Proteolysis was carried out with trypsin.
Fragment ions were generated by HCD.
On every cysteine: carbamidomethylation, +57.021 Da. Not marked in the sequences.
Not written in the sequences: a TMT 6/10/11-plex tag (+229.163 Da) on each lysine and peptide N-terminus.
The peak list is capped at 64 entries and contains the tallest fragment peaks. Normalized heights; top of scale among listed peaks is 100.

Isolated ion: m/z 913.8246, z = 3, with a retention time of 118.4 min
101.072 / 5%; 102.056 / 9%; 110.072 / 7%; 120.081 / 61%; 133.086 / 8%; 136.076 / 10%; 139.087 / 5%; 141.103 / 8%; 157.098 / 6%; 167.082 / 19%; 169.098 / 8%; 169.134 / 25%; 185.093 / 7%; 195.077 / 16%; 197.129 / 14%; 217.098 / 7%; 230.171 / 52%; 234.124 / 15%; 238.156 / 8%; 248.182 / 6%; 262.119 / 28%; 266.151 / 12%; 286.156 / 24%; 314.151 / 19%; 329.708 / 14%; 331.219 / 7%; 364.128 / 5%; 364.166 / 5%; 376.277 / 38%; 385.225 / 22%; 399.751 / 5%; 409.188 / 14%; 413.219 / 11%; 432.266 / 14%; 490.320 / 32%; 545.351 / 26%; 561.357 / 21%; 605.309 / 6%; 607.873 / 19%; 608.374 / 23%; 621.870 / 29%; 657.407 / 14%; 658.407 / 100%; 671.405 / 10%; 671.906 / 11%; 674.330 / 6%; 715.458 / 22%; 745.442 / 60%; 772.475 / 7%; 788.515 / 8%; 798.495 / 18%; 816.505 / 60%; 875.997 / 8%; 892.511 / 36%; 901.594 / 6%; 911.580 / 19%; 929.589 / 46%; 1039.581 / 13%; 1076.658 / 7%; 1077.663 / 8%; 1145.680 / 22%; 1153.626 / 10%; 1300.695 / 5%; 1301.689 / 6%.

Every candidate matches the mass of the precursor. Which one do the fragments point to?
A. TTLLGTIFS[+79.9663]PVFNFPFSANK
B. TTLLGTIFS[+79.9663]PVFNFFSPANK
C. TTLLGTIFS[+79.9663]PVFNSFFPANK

B, namely TTLLGTIFS[+79.9663]PVFNFFSPANK. Matched b and y ions by option: 14 for A, 17 for B and 15 for C.

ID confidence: 99%
Explained peaks: 658.407 y4, 120.081 imm(F), 816.505 b6, 745.442 y5, 230.171 whole tag, 929.589 b7, 376.277 y1, 892.511 y6, 490.320 y2, 262.119 internal FN, 545.351 b3, 169.134 internal PV-28, 715.458 b5, 1145.680 b9-98, 561.357 y3, 911.580 b7-18, 167.082 internal SP-18, 798.495 b6-18, 234.124 internal FN-28, 409.188 internal FNF, 432.266 b2, 329.708 y4^2, 197.129 internal PV, 1039.581 y7, 1153.626 y8, 788.515 a6, 169.098 internal PA, 141.103 internal PA-28, 1077.663 b8 M+1, 185.093 internal SP, 1076.658 b8, 331.219 b1, 1301.689 y9 M+1, 901.594 a7, 157.098 internal SP-28, 605.309 internal PVFNF, 364.128 internal S[+79.9663]PV, 1300.695 y9